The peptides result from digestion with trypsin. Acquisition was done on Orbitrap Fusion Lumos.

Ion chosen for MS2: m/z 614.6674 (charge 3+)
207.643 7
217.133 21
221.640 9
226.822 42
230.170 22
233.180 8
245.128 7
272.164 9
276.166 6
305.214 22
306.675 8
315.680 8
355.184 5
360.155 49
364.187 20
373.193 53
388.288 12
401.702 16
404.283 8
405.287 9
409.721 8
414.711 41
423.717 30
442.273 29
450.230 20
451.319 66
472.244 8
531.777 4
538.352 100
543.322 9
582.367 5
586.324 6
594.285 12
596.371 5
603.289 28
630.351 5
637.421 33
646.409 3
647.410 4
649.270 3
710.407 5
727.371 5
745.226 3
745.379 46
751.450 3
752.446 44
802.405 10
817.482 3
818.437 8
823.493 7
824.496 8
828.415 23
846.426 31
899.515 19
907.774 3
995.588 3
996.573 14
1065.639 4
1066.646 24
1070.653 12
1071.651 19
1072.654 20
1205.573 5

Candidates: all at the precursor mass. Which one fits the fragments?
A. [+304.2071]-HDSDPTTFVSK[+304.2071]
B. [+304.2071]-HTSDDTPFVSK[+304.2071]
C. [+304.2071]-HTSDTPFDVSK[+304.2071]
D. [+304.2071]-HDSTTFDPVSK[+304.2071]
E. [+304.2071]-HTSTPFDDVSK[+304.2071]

Answer C: [+304.2071]-HTSDTPFDVSK[+304.2071]. Matching the b and y ions to the spectrum gives 7 for A, 13 for B, 19 for C, 12 for D and 12 for E.

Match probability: 0.99
Fragment matches: y2 (538.352) | y1 (451.319) | b4^2 (373.193) | PFD internal (360.155) | b4 (745.379) | y4 (752.446) | b5-H2O^2 (414.711) | y3 (637.421) | b5 (846.426) | b5^2 (423.717) | b1 (442.273) | b8^2 (603.289) | b5-H2O (828.415) | whole tag (305.214) | PF-CO internal (217.133) | b4-H2O^2 (364.187) | y5 (899.515) | y6 (996.573) | b8-H2O^2 (594.285) | b2^2 (272.164) | b1^2 (221.640) | b2 (543.322) | b6^2 (472.244) | a5 (818.437) | b3-H2O^2 (306.675) | b3^2 (315.680) | PF internal (245.128) | b4-H2O (727.371) | b3 (630.351) | b8 (1205.573)